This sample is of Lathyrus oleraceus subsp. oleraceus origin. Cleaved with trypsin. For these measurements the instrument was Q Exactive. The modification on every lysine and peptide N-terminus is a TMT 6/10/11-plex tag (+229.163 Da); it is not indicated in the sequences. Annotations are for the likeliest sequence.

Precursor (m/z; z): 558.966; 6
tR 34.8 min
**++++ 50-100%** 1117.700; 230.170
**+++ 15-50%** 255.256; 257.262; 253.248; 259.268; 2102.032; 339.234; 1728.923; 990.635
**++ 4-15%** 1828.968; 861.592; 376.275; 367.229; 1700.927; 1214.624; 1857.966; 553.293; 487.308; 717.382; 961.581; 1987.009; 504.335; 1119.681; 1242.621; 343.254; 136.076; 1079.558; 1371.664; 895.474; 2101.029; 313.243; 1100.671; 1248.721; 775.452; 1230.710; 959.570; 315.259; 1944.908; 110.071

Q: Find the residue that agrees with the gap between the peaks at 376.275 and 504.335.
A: Gap of 128.060 observed, consistent with residue mass 128.059 for glutamine (Q).

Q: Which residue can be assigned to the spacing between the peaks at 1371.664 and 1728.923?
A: The residue matching the gap of 357.259 is lysine (K) with a TMT 6/10/11-plex tag, residue mass 357.258.

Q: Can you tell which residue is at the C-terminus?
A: Residue: lysine (K).

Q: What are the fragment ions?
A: immonium H (110.071); immonium Y (136.076); cleaved tag (230.170); a1 (339.234); b1 (367.229); y1 (376.275); y2-NH3 (487.308); y2 (504.335); b3 (553.293); y3 (861.592); b5 (895.474); y4 (990.635); b7 (1079.558); y5 (1119.681); a8 (1214.624); y6-H2O (1230.710); b8 (1242.621); y6 (1248.721); b9 (1371.664); a10 (1700.927); b10 (1728.923)

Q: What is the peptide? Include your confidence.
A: HGEWRPSYEKQEDEEEKQK
Confidence: 99%
Other possibilities: none